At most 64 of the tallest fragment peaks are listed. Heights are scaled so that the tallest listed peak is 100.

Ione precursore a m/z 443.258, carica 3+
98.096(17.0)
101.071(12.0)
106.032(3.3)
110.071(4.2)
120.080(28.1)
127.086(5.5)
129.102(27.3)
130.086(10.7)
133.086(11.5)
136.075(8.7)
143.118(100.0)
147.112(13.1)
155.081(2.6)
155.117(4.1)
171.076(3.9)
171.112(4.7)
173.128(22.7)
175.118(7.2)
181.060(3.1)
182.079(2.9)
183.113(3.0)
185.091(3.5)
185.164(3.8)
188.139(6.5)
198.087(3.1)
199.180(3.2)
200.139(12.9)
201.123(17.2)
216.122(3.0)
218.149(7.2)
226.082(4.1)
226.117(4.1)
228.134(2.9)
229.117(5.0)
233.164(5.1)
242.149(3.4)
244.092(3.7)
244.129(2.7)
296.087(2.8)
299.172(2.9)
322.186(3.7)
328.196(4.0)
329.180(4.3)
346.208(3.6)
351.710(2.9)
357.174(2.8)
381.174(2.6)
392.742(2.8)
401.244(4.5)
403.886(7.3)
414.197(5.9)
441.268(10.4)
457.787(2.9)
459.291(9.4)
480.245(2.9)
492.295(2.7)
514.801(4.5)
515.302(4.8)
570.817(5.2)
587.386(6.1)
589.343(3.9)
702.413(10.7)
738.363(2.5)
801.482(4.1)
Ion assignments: 101.071 immonium Q | 129.102 y1-H2O | 130.086 y1-NH3 | 143.118 a1 | 147.112 y1 | 171.112 b1 | 200.139 y2-H2O | 201.123 y2-NH3 | 218.149 y2 | 229.117 internal DL | 242.149 internal LQ | 244.092 internal QD | 244.129 internal DK | 299.172 b2 | 328.196 y3-H2O | 329.180 y3-NH3 | 346.208 y3 | 351.710 y6++ | 357.174 internal QDL | 401.244 y7++ | 414.197 b3 | 457.787 y8++ | 459.291 y4 | 515.302 y9++ | 570.817 y10-NH3++ | 587.386 y5 | 702.413 y6 | 801.482 y7
Proposed sequence: [Carbamidomethyl]-LQDLVDKLQAK
Certainty: 0.90
Formula: C58H102N16O19
Monoisotopic mass: 1326.7507 Da
Cleavages seen: 10 of 10
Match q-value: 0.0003
Observed mass: 1326.752 Da

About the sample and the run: Sample details: genotype: wild type. Enzyme used for proteolysis: trypsin. Fragmentation used: HCD.